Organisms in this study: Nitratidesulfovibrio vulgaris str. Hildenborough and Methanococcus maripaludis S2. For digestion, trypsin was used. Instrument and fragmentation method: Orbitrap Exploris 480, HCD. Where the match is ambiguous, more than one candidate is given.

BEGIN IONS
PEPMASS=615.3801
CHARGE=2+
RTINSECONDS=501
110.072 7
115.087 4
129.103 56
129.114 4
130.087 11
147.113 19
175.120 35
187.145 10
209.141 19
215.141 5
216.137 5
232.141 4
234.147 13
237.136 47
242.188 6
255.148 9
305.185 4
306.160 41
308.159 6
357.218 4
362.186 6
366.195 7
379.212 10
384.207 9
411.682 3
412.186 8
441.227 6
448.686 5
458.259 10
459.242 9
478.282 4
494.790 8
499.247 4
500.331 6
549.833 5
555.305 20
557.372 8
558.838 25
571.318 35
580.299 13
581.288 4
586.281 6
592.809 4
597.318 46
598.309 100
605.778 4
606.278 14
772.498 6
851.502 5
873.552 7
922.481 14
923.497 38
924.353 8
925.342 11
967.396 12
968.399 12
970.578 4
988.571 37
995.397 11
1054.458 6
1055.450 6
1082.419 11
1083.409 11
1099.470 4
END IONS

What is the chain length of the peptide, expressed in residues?
A total of 11 residues.

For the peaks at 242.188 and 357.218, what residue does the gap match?
The step is 115.030; aspartate (D) has residue mass 115.027 and matches it.

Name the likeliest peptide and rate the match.
1. IKDTSKPVTLK (99%)

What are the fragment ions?
- y1-H2O, 129.103
- y9, 988.571
- y10 2+, 558.838
- y1, 147.113
- y1-NH3, 130.087
- b4, 458.259
- y9 2+, 494.790
- y5, 557.372
- y8, 873.552
- b2, 242.188
- y7, 772.498
- y10-H2O 2+, 549.833
- b8-H2O, 851.502
- b3, 357.218

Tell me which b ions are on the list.
b2, b3 and b4.